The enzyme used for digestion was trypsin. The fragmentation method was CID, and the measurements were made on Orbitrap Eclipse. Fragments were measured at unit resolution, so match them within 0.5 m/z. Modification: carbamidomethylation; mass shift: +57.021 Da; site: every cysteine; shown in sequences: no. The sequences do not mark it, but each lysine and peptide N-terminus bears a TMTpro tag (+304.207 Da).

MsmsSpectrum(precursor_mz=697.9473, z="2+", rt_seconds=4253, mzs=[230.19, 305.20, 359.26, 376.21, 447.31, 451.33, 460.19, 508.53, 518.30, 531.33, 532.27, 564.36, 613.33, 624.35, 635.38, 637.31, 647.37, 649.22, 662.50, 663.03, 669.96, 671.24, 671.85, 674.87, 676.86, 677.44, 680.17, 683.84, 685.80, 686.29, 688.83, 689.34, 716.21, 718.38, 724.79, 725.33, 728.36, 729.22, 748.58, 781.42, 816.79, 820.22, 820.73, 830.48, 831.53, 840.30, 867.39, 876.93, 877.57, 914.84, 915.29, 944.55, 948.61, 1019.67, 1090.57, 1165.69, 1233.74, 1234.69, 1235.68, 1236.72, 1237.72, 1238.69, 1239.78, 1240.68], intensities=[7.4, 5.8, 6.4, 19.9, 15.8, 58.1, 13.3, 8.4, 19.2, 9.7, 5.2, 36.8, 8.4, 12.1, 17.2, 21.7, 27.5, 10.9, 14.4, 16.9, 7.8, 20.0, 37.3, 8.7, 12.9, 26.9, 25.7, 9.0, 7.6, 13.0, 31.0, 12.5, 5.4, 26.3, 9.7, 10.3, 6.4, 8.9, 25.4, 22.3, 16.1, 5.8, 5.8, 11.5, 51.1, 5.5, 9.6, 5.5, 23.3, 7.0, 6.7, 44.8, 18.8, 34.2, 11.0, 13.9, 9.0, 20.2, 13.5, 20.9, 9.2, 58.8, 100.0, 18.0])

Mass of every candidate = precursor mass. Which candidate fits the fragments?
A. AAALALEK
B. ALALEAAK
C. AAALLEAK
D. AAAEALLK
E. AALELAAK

Candidate D, AAAEALLK.

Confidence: 99%
Labelled peaks: 376.21 b1; 447.31 b2; 451.33 y1; 518.30 b3; 564.36 y2; 647.37 b4; 677.44 y3; 688.83 prec-H2O^2+; 718.38 b5; 748.58 y4; 831.53 b6; 877.57 y5; 944.55 b7; 948.61 y6; 1019.67 y7